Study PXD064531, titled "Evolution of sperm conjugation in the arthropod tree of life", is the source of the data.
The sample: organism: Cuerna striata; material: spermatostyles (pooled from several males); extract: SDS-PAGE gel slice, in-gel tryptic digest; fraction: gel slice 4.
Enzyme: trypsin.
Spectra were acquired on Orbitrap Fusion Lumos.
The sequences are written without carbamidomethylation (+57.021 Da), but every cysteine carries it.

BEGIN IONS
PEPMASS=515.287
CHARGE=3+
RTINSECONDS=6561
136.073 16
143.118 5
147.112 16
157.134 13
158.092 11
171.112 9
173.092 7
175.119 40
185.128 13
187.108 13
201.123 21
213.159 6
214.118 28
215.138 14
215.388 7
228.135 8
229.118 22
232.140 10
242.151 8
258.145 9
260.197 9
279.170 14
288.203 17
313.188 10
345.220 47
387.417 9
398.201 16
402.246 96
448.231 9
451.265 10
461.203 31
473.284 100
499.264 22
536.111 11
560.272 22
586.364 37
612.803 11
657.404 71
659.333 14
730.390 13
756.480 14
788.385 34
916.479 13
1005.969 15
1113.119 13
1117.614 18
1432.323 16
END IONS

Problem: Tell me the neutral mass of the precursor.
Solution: Evaluating 3 × (m/z − 1.00728) gives 1542.839 Da.

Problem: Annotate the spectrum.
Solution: 175.12 = y1, 232.14 = y2, 345.22 = y3, 402.25 = y4, 473.28 = y5, 586.36 = y6, 657.40 = y7, 756.48 = y8, 1117.61 = y11, 229.12 = b2, 788.39 = b7, 158.09 = y1-17, 201.12 = a2, 143.12 = internal VA-28, 157.13 = internal AI-28, 171.11 = internal VA, 185.13 = internal AI, 228.14 = internal GLG, 242.15 = internal IAG, 313.19 = internal AIAG, 461.20 = internal DPTF, 560.27 = internal PTFDV

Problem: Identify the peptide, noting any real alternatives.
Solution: IDPTFDVVAIAGLGR, secure, 99%

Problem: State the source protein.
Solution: Cytosol aminopeptidase (g.23115, A0A1B6EK62, Cuerna arida), residues 111 to 125.

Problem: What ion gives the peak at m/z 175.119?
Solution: That's y1 at m/z 175.119, in other words the last residue (R), charge 1+.

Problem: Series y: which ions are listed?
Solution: y1, y2, y3, y4, y5, y6, y7, y8 and y11.